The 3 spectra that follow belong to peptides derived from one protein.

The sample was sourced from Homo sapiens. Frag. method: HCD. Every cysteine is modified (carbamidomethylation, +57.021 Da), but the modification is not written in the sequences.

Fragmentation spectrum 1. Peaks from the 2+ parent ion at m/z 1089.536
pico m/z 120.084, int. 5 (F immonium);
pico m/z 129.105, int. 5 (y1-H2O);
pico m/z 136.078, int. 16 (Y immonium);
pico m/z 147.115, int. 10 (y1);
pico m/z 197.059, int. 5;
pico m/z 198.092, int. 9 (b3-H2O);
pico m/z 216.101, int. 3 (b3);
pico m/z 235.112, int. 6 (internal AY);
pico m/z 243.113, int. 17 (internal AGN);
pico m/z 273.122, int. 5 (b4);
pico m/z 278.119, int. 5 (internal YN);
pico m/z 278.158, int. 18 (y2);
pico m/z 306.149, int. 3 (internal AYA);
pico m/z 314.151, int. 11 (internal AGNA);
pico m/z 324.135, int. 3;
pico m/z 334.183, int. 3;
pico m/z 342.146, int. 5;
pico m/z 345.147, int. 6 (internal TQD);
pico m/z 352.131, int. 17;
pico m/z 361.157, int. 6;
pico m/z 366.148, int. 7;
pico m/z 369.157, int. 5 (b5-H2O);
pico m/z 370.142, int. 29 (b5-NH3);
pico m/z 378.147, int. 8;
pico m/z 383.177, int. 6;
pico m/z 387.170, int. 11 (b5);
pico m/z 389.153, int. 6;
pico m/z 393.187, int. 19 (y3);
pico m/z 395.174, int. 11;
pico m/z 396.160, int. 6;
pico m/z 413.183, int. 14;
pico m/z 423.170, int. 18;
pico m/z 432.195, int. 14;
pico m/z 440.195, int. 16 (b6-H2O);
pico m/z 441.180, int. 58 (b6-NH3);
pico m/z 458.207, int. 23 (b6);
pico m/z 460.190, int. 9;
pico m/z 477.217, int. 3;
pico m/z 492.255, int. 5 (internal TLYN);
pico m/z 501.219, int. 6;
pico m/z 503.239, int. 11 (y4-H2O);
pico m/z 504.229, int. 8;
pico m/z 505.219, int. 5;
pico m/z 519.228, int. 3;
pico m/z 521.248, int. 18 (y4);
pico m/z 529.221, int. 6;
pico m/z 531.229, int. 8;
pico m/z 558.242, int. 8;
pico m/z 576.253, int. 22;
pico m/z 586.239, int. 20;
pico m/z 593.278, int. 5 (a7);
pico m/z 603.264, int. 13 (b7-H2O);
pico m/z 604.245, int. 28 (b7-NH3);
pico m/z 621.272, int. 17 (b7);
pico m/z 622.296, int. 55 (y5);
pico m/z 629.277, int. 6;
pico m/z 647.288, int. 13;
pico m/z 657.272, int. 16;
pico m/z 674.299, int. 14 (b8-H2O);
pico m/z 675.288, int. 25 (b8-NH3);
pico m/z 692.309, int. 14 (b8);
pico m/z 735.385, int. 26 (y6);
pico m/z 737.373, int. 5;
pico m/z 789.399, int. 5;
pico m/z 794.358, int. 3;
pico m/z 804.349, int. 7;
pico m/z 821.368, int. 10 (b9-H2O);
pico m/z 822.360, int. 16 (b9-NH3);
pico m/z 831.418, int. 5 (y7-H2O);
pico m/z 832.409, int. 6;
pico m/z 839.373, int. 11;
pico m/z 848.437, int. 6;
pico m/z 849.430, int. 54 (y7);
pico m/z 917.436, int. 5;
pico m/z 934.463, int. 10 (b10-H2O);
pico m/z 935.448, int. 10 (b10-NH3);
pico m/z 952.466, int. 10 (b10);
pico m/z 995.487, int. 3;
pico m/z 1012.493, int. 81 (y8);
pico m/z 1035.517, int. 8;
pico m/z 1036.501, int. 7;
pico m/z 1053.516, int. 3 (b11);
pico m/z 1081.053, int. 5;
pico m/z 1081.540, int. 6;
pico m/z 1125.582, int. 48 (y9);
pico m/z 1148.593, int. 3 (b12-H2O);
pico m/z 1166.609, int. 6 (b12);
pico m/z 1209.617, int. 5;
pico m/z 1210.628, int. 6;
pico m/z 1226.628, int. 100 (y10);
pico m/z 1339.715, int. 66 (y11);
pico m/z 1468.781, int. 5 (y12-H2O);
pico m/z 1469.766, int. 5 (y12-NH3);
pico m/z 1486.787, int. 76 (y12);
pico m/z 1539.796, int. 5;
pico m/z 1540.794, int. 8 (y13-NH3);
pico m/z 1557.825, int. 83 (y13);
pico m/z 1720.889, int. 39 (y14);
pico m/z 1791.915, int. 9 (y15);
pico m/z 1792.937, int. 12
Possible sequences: {"GSAGNAYAFLTLYNLTQDMK": "99%"}

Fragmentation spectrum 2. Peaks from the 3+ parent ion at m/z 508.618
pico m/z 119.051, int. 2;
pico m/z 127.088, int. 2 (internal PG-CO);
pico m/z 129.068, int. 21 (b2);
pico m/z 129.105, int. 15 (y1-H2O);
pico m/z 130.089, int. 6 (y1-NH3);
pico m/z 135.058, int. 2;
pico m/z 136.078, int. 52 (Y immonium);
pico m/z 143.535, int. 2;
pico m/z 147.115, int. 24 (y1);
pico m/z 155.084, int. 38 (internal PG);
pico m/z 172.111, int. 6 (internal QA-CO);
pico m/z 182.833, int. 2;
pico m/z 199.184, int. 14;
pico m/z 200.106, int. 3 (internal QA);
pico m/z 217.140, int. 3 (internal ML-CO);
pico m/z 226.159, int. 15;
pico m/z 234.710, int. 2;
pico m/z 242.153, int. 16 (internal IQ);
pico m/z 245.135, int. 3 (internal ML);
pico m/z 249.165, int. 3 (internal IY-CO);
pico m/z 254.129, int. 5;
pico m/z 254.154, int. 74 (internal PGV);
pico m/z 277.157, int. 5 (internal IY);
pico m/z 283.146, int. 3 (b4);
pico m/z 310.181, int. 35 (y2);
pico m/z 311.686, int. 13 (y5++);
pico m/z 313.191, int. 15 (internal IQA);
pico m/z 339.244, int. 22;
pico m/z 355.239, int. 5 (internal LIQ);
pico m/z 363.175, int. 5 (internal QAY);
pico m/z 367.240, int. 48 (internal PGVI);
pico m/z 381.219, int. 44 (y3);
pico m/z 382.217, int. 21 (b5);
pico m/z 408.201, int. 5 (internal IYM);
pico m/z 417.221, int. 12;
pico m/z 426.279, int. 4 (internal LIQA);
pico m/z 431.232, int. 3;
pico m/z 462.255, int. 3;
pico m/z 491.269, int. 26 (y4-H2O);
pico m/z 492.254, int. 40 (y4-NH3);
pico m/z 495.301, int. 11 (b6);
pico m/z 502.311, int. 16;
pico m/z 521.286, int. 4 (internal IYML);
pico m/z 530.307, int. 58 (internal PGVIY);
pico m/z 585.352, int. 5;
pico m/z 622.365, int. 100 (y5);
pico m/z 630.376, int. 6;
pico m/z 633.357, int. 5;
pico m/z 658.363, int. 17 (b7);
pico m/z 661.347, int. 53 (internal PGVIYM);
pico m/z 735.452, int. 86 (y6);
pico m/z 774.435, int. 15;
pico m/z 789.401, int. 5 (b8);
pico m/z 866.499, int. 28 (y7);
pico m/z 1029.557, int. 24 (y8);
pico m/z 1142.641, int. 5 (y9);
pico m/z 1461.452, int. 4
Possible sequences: {"GAPGVIYMLIQAYK": "99%"}

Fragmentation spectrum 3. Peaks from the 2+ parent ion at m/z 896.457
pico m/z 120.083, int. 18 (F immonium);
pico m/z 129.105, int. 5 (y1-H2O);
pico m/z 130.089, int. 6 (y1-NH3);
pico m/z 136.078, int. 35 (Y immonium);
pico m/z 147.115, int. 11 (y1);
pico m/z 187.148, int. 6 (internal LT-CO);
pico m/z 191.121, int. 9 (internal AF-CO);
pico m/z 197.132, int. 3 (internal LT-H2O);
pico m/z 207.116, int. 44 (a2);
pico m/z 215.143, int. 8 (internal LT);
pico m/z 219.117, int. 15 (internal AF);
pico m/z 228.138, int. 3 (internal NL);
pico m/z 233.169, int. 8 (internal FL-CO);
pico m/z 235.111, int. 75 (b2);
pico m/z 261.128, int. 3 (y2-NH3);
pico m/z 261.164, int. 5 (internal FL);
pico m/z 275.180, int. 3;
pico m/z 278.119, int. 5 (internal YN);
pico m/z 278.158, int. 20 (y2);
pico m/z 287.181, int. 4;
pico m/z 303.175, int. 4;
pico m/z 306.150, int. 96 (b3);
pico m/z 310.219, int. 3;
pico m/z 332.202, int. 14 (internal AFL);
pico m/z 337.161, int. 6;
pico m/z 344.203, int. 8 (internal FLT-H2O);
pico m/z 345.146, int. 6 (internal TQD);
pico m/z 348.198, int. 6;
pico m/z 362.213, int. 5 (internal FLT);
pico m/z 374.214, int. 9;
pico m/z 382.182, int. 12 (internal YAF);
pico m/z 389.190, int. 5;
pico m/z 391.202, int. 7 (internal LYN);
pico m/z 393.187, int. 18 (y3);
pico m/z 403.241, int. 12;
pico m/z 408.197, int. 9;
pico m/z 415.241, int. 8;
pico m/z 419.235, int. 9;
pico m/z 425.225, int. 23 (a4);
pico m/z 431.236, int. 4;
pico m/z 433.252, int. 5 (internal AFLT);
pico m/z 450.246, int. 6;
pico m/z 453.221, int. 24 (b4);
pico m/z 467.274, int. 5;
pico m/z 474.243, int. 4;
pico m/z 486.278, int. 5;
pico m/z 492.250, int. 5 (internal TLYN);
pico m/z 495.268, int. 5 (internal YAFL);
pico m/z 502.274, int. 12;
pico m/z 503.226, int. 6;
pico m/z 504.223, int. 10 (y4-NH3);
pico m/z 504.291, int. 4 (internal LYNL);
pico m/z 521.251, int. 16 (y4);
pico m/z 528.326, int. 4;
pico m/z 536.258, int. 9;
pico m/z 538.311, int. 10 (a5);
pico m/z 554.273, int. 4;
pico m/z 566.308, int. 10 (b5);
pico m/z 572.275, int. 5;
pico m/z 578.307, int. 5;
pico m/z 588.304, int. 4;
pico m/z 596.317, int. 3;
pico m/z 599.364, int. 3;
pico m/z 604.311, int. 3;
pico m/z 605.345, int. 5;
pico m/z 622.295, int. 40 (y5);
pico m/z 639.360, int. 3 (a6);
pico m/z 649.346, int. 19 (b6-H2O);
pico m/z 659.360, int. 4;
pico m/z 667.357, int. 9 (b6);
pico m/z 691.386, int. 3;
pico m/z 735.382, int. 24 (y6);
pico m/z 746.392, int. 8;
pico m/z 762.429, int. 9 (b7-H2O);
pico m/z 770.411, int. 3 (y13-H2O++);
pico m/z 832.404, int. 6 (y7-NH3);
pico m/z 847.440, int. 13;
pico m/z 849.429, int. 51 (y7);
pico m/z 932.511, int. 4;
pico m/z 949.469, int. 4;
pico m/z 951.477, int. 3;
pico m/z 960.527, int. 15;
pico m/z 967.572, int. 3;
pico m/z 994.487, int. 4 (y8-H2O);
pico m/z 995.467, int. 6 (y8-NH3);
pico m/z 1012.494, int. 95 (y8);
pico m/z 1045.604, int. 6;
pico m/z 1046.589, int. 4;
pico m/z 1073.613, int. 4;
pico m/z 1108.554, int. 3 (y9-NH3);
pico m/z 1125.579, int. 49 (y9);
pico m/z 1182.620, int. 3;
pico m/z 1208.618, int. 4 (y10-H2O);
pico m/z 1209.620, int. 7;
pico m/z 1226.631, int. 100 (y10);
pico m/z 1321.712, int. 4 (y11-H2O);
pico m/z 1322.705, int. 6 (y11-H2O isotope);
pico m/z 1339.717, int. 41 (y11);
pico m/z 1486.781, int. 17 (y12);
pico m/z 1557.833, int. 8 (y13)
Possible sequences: {"AYAFLTLYNLTQDMK": "99%"}

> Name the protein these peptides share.
Glutathione S-transferase LANCL1 (LANCL1, O43813).

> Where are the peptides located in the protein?
GAPGVIYMLIQAYK (278-291), GSAGNAYAFLTLYNLTQDMK (324-343), AYAFLTLYNLTQDMK (329-343).

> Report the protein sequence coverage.
34 out of 399 residues (9%).